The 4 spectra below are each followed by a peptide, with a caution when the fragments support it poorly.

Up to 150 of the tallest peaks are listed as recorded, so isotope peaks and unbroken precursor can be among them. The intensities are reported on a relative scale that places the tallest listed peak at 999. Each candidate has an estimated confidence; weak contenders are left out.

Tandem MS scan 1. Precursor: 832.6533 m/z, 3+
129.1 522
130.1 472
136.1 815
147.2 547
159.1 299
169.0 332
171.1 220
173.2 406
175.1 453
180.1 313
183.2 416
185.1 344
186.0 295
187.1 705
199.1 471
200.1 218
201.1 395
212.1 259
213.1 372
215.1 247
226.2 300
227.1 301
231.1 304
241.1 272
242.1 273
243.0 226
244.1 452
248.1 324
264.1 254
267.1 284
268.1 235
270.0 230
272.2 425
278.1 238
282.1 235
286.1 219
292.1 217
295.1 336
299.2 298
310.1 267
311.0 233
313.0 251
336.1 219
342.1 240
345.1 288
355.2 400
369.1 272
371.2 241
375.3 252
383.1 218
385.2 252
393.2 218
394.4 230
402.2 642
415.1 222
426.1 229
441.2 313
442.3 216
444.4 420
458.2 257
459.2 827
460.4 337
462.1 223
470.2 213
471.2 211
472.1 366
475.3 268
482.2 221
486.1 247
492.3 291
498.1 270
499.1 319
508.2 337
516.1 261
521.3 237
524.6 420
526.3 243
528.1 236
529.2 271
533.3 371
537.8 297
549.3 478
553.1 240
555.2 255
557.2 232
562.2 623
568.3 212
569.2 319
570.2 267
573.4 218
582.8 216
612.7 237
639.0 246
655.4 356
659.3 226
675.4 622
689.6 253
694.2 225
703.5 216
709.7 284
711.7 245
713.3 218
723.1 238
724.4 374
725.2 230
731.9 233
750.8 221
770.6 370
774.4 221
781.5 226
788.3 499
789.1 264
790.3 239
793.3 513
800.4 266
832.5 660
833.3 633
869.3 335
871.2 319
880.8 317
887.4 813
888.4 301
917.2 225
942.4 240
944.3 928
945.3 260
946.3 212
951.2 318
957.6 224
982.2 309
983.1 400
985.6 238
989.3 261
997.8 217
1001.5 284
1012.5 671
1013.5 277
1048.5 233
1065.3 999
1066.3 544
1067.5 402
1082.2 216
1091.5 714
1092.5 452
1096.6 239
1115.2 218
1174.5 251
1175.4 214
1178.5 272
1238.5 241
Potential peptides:
  DM(+15.99)HGDSEY(+79.97)NIM(+15.99)FGPDICGPGTK: 75%
  DM(+15.99)HGDS(+79.97)EYNIM(+15.99)FGPDICGPGTK: 25%
The fragments leave the site open.
Taxon: Rattus norvegicus
Matched peaks, assuming the first:
mz,ion
129.1,y1-H2O
147.2,y1
248.1,y2
402.2,y4
459.2,y5
460.4,y5 13C
516.1,b8 2+
562.2,y6
659.3,b6
675.4,y7
703.5,b11 2+
788.3,b7
789.1,b7 13C
887.4,y9
888.4,y9 13C
944.3,y10
945.3,y10 13C
1091.5,y11
1092.5,y11 13C
1096.6,b19 2+
1238.5,y12

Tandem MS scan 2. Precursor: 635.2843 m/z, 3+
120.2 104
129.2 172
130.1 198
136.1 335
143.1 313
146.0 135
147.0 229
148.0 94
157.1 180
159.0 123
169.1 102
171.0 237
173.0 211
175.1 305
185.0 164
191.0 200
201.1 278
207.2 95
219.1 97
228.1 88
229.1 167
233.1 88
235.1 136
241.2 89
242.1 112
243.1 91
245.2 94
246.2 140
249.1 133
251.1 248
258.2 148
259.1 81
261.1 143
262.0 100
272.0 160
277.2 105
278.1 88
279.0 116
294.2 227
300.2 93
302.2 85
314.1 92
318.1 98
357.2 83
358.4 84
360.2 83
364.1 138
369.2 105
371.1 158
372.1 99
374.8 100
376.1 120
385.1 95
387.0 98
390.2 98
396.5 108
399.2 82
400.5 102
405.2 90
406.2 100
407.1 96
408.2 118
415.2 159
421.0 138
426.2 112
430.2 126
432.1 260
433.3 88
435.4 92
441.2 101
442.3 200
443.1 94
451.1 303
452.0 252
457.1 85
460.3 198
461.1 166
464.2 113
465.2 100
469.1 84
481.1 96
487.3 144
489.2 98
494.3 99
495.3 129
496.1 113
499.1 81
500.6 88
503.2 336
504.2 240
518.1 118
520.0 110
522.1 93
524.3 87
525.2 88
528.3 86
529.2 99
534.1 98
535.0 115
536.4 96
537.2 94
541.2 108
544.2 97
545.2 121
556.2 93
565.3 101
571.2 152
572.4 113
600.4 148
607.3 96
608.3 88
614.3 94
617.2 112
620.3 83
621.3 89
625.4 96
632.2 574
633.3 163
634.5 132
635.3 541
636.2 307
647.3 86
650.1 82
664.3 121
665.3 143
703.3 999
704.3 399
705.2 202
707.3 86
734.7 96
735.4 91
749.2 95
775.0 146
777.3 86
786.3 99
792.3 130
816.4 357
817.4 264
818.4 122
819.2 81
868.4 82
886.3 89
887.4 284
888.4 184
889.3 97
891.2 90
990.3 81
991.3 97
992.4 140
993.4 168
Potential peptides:
  AVCM(+15.99)LS(+79.97)NTTAIAEAWAR: 45%
  AVCM(+15.99)LSNTT(+79.97)AIAEAWAR: 25%
  AVCM(+15.99)LSNT(+79.97)TAIAEAWAR: 25%
The fragments leave the site open.
Matched peaks, assuming the first:
mz,ion
143.1,a2
159.0,Imm-W
171.0,b2
175.1,y1
246.2,y2
421.0,b4
432.1,y3
433.3,y3 13C
503.2,y4
534.1,b5
545.2,y10 2+ or b10 2+
632.2,y5
633.3,y5 13C
703.3,y6
704.3,y6 13C
816.4,y7
887.4,y8
888.4,y8 13C

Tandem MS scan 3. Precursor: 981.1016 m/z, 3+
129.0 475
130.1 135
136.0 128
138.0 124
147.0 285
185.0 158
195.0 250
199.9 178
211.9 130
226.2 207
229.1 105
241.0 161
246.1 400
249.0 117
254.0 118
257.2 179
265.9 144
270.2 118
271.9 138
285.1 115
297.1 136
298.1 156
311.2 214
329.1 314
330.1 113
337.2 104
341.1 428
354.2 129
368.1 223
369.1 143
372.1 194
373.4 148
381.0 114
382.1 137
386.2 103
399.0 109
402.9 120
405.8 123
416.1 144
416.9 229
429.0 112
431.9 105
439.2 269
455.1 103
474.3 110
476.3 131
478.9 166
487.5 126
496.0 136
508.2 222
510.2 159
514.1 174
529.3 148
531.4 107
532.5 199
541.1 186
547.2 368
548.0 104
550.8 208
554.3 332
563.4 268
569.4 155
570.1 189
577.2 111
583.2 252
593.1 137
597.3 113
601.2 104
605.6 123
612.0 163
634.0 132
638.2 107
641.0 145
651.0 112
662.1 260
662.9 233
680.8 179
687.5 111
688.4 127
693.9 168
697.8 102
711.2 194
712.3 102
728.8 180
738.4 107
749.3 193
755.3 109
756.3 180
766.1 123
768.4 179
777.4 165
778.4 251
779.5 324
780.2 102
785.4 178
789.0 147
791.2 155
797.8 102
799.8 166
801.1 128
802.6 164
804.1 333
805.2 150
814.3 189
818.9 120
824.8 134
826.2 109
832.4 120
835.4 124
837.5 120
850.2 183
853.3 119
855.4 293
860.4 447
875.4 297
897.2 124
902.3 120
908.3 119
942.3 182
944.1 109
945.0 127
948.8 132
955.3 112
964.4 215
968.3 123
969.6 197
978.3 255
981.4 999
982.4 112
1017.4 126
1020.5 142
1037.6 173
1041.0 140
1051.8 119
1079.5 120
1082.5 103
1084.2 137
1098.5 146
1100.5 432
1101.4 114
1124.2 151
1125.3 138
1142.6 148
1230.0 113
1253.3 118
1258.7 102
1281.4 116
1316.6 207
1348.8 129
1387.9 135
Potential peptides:
  KAEGAGT(+79.97)EEEGTQKESEPQAAADATEVK: 90%
  KAEGAGTEEEGT(+79.97)QKESEPQAAADATEVK: 5%
The fragments leave the site open.
Calculated mass: 2940.2873 Da | Precursor error: -1.5 ppm | Taxon: Rattus norvegicus | Order taken from the database: K1-E3, A5-G6, E8-G11, T12-E15, S16-E17, P18-Q19, A20-D23, T25-E26
Matched peaks, assuming the first:
mz,ion
129.0,y1-H2O
147.0,y1
229.1,y2-NH3 or b5 2+
246.1,y2
329.1,b3
386.2,b4
476.3,y4
514.1,b6
547.2,y5
548.0,y5 13C
570.1,b11 2+
597.3,b7-H3PO4
875.4,y9
1020.5,b20-H3PO4 2+
1082.5,y11-H2O
1100.5,y11
1101.4,y11 13C
1124.2,y21 2+
1316.6,y13

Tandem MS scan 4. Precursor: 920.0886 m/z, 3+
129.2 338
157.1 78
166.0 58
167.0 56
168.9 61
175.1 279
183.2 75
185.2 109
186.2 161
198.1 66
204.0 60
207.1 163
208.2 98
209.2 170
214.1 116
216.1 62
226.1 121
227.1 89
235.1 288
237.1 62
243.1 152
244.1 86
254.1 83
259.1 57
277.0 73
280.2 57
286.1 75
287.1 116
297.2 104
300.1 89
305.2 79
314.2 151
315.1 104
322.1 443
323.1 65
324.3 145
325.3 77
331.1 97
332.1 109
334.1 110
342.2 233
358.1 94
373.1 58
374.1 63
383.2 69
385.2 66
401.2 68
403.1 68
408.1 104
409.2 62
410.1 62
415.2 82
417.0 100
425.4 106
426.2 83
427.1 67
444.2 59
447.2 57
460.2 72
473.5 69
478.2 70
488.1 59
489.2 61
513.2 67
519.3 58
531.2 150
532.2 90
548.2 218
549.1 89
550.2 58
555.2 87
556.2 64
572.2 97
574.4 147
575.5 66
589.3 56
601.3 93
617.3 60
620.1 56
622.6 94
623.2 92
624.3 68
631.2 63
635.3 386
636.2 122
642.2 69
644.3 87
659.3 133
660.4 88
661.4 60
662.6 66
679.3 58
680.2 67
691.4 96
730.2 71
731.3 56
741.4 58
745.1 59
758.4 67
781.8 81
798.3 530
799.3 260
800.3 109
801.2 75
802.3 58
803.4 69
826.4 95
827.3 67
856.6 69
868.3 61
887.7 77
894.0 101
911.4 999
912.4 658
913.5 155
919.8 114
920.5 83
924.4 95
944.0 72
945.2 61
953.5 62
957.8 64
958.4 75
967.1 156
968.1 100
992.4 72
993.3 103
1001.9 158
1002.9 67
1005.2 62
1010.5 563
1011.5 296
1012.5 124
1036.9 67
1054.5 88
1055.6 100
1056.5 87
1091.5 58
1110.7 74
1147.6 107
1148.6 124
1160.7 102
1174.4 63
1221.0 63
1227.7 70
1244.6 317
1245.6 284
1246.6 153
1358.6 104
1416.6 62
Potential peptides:
  KNVTESPSFS(+79.97)AGDNPHVLYSPEFR: 85%
  KNVTESPS(+79.97)FSAGDNPHVLYSPEFR: 10%
The fragments leave the site open.
Calculated mass: 2757.2436 Da | Precursor error: +0.1 ppm | Taxon: Rattus norvegicus | Order taken from the database: K1-N2, T4-E5, F9-D13, P21-E22
Matched peaks, assuming the first:
mz,ion
157.1,y1-H2O
175.1,y1
226.1,b2-NH3 or y3 2+
243.1,b2
314.2,a3
322.1,y2
342.2,b3
531.2,y4-NH3
548.2,y4
549.1,y4 13C
572.2,b5
574.4,y9 2+
617.3,y5-H2O
635.3,y5
636.2,y5 13C
642.2,b6-NH3
659.3,b6
798.3,y6
799.3,y6 13C
911.4,y7
912.4,y7 13C
924.4,b17 2+
958.4,y16 2+
992.4,y8-H2O
1001.9,y17 2+
1010.5,y8
1011.5,y8 13C
1147.6,y9
1244.6,y10
1245.6,y10 13C
1358.6,y11
1416.6,b14-H3PO4

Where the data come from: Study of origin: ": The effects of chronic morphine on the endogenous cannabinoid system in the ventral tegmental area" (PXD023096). Sample species: Rattus norvegicus. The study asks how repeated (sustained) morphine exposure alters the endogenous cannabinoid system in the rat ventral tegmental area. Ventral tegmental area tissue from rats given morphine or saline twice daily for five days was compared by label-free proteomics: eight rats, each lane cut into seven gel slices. Instrument used: Orbitrap Fusion Lumos. Fragment tolerance: 0.5 m/z.